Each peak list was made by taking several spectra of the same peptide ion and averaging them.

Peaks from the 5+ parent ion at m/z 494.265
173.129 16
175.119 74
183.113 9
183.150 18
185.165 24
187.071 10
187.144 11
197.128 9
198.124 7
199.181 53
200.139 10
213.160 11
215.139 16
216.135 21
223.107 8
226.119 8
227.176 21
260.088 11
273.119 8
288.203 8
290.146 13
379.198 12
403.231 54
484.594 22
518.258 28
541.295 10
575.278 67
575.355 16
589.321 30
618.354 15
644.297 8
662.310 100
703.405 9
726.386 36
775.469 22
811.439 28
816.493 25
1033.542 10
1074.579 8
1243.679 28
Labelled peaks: [(175.119, "y1"), (187.071, "internal AD"), (198.124, "internal SK-H2O"), (216.135, "internal SK"), (223.107, "a2"), (260.088, "internal SGD"), (273.119, "y2-NH3"), (290.146, "y2"), (379.198, "b3"), (403.231, "y3"), (484.594, "b14+++"), (518.258, "y4"), (541.295, "b16+++"), (575.278, "y5"), (644.297, "y6-H2O"), (662.310, "y6"), (726.386, "b14++"), (811.439, "b16++")]
Ranking:
1. YSKPISGKPHAVADLGALSGDLDR, 0.90
Modified residues: none | Chemical formula: C108H175N31O35 | Monoisotopic mass: 2466.2867 Da | Bond coverage: 9 of 23 | Organism: Escherichia coli | Residues the ladder does not order: Y1-K3, P4-D14, L15-G16, A17-L18

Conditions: Organism of origin: Escherichia coli. Fragmentation was done with HCD.